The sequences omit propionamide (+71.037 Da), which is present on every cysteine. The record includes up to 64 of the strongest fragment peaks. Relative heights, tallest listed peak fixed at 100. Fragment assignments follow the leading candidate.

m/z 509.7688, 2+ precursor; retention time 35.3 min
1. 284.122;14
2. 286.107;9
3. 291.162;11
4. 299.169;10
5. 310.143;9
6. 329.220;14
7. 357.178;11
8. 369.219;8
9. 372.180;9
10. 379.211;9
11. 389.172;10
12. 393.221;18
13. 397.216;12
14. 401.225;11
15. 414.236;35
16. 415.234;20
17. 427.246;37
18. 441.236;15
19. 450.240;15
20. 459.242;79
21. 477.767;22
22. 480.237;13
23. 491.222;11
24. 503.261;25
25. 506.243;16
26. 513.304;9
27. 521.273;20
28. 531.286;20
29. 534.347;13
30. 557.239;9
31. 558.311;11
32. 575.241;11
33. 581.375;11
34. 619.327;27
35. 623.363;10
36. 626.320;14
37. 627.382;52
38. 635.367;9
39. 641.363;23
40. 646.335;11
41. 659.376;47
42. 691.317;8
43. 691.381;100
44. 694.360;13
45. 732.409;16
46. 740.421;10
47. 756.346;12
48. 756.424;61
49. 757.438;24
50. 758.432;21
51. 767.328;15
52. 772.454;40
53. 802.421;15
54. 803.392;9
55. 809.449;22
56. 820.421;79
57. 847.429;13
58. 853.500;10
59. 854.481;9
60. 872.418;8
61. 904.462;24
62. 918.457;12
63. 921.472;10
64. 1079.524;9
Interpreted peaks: {"691.381": "y6", "820.421": "y7", "459.242": "y8 2+", "756.424": "y7-CH4SO", "627.382": "y6-CH4SO", "427.246": "y8-CH4SO 2+", "503.261": "y4-H2O", "477.767": "p-CH4SO 2+", "521.273": "y4", "393.221": "y3", "802.421": "y7-H2O", "450.240": "y8-H2O 2+", "626.320": "b6", "329.220": "y3-CH4SO", "284.122": "int. PEG", "299.169": "int. GLQ", "310.143": "b3-H2O", "803.392": "y7-NH3", "872.418": "b8"}
Suggested sequence: TPEGLQM[Oxidation]VK (prob. 99%)
Modified residues: oxidation on M7
Monoisotopic mass: 1017.5165 Da
Error: +6.4 ppm
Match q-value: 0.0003
Peptide ends: one end was not made by the enzyme

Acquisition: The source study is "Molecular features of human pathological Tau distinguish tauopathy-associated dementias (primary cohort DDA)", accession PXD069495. The biological source of the sample is Homo sapiens. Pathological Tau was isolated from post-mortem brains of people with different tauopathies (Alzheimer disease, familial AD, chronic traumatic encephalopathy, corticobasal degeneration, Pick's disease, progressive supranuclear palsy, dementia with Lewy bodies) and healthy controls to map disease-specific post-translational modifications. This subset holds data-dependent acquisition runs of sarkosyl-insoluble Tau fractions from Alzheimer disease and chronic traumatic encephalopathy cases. The protease used was trypsin. Instrument = timsTOF Pro.